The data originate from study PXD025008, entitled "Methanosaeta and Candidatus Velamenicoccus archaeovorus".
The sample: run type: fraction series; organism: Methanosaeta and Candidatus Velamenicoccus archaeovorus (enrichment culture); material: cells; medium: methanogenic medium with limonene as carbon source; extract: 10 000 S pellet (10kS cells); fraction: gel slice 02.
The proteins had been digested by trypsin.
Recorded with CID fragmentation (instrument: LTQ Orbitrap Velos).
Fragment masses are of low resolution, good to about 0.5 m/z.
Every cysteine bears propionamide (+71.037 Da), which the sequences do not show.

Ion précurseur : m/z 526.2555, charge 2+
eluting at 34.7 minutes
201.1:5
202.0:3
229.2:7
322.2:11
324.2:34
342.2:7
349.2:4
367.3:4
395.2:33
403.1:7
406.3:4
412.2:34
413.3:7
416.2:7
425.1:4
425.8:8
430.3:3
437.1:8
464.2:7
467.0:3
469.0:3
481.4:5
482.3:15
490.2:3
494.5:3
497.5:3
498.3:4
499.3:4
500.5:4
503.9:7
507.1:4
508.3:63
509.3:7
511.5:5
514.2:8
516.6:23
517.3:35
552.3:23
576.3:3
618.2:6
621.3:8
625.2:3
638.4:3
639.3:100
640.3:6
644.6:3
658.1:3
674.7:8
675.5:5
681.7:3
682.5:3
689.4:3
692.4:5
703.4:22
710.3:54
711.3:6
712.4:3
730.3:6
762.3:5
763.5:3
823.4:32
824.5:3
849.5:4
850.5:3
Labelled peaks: 322.2 -> y2+, 437.1 -> y3+, 552.3 -> y4+, 639.3 -> y5+, 710.3 -> y6+, 823.4 -> y7+, 412.2 -> y7++, 229.2 -> b2+, 342.2 -> b3+, 413.3 -> b4+, 730.3 -> b7+, 621.3 -> y5-H2O+, 692.4 -> y6-H2O+, 324.2 -> b3-H2O+, 395.2 -> b4-H2O+, 482.3 -> b5-H2O+, 201.1 -> a2+, 517.3 -> p-H2O++, 640.3 -> y5+ isotope, 711.3 -> y6+ isotope, 824.5 -> y7+ isotope
Likeliest peptide: EVLASDDFR [confident]
PTMs: none
Chemical formula: C45H70N12O17
Calculated monoisotopic mass: 1050.4982 Da
Mass error: -1.7 ppm
Intensity explained: 61%
Bonds covered: 6 of 8
Measured neutral mass: 1050.496 Da
Order not shown by the fragments: E1-V2, F8-R9